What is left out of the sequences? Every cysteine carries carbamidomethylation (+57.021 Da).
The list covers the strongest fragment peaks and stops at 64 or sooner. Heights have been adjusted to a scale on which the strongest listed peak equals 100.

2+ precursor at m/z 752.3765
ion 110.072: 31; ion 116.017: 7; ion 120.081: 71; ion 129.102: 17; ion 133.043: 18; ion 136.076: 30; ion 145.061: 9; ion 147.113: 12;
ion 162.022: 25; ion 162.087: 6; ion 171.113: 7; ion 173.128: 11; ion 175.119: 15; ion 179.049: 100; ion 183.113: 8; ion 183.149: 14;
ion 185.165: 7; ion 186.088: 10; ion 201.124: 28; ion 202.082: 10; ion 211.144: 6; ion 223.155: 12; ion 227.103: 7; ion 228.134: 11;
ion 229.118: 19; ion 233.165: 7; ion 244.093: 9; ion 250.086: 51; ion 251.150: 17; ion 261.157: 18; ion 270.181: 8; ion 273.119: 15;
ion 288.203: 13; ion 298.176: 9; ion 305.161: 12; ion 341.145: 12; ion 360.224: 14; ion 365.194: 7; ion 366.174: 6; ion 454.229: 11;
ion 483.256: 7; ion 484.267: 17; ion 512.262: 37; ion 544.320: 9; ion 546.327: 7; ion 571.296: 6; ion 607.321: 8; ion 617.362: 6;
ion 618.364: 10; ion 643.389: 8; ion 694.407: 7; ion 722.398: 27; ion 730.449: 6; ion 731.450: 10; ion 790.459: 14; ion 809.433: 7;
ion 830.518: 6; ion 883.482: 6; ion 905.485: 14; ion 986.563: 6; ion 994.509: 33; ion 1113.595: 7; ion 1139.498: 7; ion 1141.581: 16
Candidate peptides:
  HLGGFPISGQFLAC (prob. 0.99)
Elemental formula: C69H102N18O18S | Calculated monoisotopic mass: 1502.7340 Da | Mass error: +2.9 ppm | Matched intensity: 60% | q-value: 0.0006 | Stretches of unproven order: H1-L2, P6-I7, G9-Q10
Annotation: 110.072 (imm H) | 120.081 (imm F) | 133.043 (imm C(cam)) | 145.061 (internal SG) | 171.113 (internal LG) | 173.128 (internal IS-CO) | 179.049 (y1) | 183.113 (internal IS-H2O) | 183.149 (internal PI-CO) | 186.088 (internal GQ) | 201.124 (internal IS) | 211.144 (internal PI) | 223.155 (a2) | 228.134 (internal LGG) | 250.086 (y2) | 251.150 (b2) | 273.119 (internal SGQ) | 298.176 (internal PIS) | 365.194 (b4) | 483.256 (internal PISGQ) | 484.267 (a5) | 512.262 (b5) | 571.296 (b11²⁺) | 694.407 (a7) | 722.398 (b7) | 809.433 (b8) | 994.509 (b10) | 1141.581 (b11)

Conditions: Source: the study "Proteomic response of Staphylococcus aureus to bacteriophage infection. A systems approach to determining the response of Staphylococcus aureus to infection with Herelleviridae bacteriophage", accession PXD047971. Sample origin: Staphylococcus aureus. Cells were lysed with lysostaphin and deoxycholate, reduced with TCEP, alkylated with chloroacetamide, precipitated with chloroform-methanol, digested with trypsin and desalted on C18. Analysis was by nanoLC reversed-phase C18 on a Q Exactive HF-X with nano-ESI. Recorded for this sample: strain: SA191REV (sequence type 239); material: cells; medium: LB. Protein digestion was performed with trypsin.